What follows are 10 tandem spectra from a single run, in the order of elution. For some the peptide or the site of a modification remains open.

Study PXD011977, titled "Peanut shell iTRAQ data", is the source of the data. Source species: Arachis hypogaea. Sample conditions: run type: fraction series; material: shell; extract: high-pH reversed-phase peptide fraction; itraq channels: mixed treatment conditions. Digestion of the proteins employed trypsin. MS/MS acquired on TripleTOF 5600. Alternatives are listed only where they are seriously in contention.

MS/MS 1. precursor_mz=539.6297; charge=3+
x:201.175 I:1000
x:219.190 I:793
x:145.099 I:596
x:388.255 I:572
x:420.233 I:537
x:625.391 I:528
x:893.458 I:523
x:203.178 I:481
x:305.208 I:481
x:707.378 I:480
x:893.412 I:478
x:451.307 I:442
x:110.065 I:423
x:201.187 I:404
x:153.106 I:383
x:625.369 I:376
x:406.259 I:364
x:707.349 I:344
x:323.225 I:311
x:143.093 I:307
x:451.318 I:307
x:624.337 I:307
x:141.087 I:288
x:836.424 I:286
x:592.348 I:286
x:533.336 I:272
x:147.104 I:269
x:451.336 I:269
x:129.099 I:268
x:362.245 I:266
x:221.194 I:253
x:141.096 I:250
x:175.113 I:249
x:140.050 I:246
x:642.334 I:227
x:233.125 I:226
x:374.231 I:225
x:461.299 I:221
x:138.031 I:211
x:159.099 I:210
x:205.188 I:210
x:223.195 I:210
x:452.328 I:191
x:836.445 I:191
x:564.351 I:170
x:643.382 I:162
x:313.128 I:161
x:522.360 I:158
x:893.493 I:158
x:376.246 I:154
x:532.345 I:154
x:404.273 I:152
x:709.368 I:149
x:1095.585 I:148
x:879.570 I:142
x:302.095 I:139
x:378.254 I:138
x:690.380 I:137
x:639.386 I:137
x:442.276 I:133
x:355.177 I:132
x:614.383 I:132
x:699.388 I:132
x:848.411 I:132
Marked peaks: 451.318 -> y1, 564.351 -> a2, 592.348 -> b2, 625.391 -> y3, 707.378 -> b3, 836.424 -> b4, 893.493 -> y6-NH3
Peptide matches:
* [+304.2054]-TWDEGVSSK[+304.2054] (90%)

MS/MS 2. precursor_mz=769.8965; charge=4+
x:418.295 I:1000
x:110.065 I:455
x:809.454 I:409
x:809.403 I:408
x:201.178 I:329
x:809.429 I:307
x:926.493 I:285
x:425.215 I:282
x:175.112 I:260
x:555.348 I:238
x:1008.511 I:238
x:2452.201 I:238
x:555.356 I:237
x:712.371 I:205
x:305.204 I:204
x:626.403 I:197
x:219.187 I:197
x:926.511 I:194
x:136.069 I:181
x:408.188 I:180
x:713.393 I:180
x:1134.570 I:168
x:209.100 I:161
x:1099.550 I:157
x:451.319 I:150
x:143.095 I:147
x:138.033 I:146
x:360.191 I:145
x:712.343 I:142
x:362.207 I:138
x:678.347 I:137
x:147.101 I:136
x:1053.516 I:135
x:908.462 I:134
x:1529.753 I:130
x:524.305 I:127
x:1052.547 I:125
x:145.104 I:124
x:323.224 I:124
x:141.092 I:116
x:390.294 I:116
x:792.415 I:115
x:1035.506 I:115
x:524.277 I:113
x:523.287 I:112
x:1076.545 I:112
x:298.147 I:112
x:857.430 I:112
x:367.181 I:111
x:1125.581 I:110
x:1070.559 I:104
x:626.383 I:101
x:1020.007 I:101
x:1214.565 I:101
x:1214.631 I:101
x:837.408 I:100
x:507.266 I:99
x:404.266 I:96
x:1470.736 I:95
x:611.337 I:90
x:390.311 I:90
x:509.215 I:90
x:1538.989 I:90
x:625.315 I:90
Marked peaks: 390.294 -> a1, 408.188 -> y3-NH3, 418.295 -> b1, 425.215 -> y3, 507.266 -> y4-NH3, 524.277 -> y4, 555.356 -> b2, 626.383 -> b3, 712.371 -> y6, 809.403 -> y7, 926.493 -> b6, 1134.570 -> b17(2+), 2452.201 -> b19
Peptide matches:
* [+304.2054]-IHAGQDIEQNRETLDNEPSTVYSR (90%)

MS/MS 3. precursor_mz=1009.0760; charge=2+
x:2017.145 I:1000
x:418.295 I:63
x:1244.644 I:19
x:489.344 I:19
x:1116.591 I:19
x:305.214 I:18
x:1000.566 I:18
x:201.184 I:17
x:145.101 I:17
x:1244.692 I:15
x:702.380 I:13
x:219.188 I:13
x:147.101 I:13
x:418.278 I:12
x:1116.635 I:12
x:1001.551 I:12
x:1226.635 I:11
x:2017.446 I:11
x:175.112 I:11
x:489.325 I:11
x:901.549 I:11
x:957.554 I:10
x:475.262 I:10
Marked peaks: 305.214 -> whole tag, 418.295 -> b1, 475.262 -> y5, 489.325 -> b2, 702.380 -> y7, 901.549 -> b6, 1116.591 -> y12, 1226.635 -> y13-H2O, 1244.644 -> y13
Peptide matches:
* [+304.2054]-LAGNIQGGSNVNLAAASR (90%)

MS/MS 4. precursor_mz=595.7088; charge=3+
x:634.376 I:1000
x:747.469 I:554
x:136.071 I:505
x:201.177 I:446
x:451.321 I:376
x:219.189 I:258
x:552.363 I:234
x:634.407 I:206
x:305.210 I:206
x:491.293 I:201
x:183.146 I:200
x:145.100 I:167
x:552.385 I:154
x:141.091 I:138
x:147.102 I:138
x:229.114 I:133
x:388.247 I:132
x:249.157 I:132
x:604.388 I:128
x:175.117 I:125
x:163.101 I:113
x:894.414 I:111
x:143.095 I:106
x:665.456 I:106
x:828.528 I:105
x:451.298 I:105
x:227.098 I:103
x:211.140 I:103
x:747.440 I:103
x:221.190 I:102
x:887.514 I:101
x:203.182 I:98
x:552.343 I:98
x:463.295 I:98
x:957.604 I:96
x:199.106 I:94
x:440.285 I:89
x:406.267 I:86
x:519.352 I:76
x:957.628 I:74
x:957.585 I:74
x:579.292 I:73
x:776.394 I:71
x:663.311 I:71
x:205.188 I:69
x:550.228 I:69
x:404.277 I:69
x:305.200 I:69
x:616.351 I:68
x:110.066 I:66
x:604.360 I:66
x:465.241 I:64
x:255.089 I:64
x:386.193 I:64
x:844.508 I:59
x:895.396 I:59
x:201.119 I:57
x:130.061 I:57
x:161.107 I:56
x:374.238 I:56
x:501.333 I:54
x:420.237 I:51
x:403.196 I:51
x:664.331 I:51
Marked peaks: 406.267 -> b1, 451.321 -> y1, 491.293 -> int. IYIT, 501.333 -> b2-H2O, 519.352 -> b2, 552.363 -> y2, 616.351 -> b3-H2O, 634.376 -> b3, 665.456 -> y3, 747.469 -> b4, 828.528 -> y4, 844.508 -> b5, 957.585 -> b6
Peptide matches:
* [+304.2054]-TLDIPIYITK[+304.2054] (99%)

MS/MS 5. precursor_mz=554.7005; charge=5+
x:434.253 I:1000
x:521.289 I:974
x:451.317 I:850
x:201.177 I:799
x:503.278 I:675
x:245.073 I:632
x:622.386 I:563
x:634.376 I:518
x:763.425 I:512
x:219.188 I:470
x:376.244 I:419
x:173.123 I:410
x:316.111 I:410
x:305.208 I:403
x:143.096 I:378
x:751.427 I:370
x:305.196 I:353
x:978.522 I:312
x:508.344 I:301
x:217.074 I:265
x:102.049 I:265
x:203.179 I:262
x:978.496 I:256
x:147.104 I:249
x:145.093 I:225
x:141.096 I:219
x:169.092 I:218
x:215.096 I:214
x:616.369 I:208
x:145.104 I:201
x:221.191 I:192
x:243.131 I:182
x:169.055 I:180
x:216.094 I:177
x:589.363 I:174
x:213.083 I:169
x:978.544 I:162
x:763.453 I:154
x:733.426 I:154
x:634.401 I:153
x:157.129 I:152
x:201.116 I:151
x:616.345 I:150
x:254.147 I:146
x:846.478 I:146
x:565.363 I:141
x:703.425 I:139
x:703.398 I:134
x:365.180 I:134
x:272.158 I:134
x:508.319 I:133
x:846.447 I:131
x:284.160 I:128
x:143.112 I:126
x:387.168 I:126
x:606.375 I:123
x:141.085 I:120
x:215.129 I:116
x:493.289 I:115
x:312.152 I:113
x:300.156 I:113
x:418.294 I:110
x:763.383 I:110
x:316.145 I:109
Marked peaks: 300.156 -> int. LEG, 434.253 -> b1, 451.317 -> y1, 493.289 -> a2, 503.278 -> b2-H2O, 521.289 -> b2, 565.363 -> y2, 606.375 -> a3, 616.369 -> b3-H2O, 622.386 -> y3, 634.376 -> b3, 733.426 -> y4-H2O, 751.427 -> y4, 763.425 -> b4, 846.447 -> b5-H2O, 978.496 -> b6
Peptide matches:
* [+304.2054]-ESLETNLEGLTVDEALEGNK[+304.2054] (45%)
* [+304.2054]-ESLETNLEGLTVDEAIEGNK[+304.2054] (45%)
The I/L forms fit the peaks equally well.

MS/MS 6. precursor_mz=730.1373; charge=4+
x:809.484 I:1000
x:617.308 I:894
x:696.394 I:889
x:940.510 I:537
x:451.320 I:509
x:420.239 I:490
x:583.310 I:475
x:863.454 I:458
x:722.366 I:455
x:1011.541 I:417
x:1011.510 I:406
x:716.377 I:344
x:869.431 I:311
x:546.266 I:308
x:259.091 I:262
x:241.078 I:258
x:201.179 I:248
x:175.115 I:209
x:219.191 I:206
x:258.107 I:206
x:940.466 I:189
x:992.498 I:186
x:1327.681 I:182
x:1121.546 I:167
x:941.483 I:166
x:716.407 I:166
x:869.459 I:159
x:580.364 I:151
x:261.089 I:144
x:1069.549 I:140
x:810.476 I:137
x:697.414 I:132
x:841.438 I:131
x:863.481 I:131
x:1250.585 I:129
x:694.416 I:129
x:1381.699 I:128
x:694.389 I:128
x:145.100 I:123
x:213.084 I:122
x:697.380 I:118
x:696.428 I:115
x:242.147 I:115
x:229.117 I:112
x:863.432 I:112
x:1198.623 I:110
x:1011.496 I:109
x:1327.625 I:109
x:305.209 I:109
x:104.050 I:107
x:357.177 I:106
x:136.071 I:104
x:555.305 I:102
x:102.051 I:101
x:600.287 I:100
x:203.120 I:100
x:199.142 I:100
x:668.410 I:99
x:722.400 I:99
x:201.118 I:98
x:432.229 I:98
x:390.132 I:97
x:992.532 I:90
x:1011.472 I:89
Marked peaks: 451.320 -> y1, 580.364 -> y2, 694.416 -> y3, 722.366 -> b5, 841.438 -> a6, 869.431 -> b6, 940.466 -> b7, 992.498 -> y6-NH3, 1011.510 -> b8, 1381.699 -> b11
Peptide matches:
* [+304.2054]-SEGSGFAALQEVVVETGEENEK[+304.2054] (90%)
Likely also present: [+304.2054]-DYLLMEEEFVANQER [z=3] - 546.266 -> y4, 583.310 -> b2, 617.308 -> y5, 696.394 -> b3, 716.377 -> y6, 940.510 -> b5

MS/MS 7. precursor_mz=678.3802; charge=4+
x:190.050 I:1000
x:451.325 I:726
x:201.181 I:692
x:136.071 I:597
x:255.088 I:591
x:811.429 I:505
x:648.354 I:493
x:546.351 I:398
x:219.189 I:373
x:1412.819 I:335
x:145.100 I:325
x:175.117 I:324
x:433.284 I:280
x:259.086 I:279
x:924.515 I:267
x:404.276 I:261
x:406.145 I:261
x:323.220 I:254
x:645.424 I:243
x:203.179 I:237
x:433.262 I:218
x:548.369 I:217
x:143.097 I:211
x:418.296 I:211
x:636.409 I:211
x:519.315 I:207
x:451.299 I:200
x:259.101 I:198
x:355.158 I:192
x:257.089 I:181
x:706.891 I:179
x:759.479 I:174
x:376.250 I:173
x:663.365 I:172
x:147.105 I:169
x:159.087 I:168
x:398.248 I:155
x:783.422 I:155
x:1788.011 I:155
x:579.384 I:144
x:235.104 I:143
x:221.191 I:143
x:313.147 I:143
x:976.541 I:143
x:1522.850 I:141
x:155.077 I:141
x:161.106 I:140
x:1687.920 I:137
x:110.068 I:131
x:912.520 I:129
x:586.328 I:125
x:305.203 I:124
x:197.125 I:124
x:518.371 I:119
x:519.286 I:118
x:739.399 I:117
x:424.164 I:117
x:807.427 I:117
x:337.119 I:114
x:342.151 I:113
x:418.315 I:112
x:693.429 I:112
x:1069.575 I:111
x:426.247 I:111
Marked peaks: 175.117 -> y1, 404.276 -> b1, 519.315 -> b2, 648.354 -> b3, 706.891 -> y12(2+), 783.422 -> a4, 811.429 -> b4, 924.515 -> b5, 1412.819 -> y12, 1522.850 -> y13-H2O, 1687.920 -> y14
Peptide matches:
* [+304.2054]-VDEYIVFQPLDREQISSIVR (85%)
* [+304.2054]-AGLVNLYQDSSMLTFEGQK[+304.2054] as its M+1 isotope (5%)
The evidence is split between these peptides.

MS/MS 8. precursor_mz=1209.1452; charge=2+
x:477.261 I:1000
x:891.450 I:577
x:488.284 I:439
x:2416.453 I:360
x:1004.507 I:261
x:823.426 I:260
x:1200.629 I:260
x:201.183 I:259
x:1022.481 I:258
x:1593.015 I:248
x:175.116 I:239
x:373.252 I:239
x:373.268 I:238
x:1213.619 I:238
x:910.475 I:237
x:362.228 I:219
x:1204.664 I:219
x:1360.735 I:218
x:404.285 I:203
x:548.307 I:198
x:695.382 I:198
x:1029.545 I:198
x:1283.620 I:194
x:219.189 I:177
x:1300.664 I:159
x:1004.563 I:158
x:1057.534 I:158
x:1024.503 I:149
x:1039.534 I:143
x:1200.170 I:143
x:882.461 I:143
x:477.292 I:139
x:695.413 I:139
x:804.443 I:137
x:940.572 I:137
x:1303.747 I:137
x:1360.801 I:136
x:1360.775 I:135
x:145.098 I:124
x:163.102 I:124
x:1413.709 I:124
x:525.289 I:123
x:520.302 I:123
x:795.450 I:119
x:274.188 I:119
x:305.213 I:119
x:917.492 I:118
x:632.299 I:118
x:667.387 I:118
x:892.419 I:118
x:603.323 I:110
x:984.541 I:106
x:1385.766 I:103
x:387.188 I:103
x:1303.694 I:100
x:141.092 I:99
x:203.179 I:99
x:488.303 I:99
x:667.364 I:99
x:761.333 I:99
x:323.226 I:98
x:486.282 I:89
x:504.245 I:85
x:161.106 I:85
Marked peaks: 175.116 -> y1, 274.188 -> y2, 305.213 -> whole tag, 362.228 -> b1, 373.252 -> y3, 477.261 -> b2, 488.284 -> y4, 520.302 -> a3, 548.307 -> b3, 823.426 -> b5, 882.461 -> a6, 910.475 -> b6, 1004.507 -> y9, 1039.534 -> b7-H2O, 1057.534 -> b7, 1213.619 -> b9, 1283.620 -> b10-NH3, 1300.664 -> b10, 1303.694 -> y12, 1413.709 -> b11
Peptide matches:
* [+304.2054]-GDAFQSFGVSLLSSNDDVVR (99%)

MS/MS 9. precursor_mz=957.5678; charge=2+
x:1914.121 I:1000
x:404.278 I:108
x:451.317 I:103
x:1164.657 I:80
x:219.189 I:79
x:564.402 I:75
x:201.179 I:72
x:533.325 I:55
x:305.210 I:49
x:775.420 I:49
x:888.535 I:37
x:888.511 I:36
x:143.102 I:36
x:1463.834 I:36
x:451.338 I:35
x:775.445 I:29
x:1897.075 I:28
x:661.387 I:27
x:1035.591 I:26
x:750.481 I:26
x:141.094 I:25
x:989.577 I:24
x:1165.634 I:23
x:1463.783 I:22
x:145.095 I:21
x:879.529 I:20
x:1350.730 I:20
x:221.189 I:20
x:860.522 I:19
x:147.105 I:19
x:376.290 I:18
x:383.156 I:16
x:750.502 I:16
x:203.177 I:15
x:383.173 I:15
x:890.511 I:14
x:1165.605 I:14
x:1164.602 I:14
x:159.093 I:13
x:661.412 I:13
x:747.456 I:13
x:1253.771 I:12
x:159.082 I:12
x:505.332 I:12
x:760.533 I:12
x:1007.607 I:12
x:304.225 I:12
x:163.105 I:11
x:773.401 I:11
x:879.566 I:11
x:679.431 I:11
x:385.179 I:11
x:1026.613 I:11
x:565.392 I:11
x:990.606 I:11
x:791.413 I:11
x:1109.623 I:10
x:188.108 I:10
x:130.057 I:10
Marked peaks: 159.093 -> imm. W, 305.210 -> whole tag, 376.290 -> a1, 404.278 -> b1, 451.317 -> y1, 505.332 -> a2, 533.325 -> b2, 564.402 -> y2, 661.387 -> b3, 750.481 -> y3, 775.420 -> b4, 879.529 -> y4, 888.511 -> b5, 1026.613 -> y5, 1035.591 -> b6, 1164.602 -> b7, 1165.605 -> b7 iso1, 1463.783 -> b9
Peptide matches:
* [+304.2054]-VEQNLFEWLK[+304.2054] (99%)

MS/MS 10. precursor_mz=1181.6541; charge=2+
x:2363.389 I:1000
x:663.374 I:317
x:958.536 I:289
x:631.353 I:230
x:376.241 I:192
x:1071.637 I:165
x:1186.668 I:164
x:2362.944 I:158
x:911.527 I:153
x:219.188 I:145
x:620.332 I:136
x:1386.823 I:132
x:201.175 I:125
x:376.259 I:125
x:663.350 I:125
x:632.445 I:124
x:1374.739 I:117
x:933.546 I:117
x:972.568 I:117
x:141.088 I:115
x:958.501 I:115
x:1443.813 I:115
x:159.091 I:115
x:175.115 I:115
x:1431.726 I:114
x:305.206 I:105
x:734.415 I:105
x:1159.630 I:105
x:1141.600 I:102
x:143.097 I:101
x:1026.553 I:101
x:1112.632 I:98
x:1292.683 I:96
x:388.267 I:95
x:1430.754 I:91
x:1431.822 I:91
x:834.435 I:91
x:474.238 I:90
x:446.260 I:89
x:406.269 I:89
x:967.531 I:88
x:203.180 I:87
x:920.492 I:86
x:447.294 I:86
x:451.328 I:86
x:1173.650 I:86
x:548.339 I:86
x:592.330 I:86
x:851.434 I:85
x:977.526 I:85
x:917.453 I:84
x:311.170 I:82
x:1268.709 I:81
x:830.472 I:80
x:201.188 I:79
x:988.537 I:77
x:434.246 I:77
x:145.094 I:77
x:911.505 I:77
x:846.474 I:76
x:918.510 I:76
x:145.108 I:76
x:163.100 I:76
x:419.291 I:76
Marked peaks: 159.091 -> imm. W, 376.259 -> b1, 419.291 -> a2, 447.294 -> b2, 548.339 -> b3, 631.353 -> y6, 663.350 -> b4, 734.415 -> b5, 920.492 -> b6, 958.501 -> y18(2+), 1159.630 -> b9-H2O
Peptide matches:
* [+304.2054]-AATDAWGTVDVLINNAGITR (90%)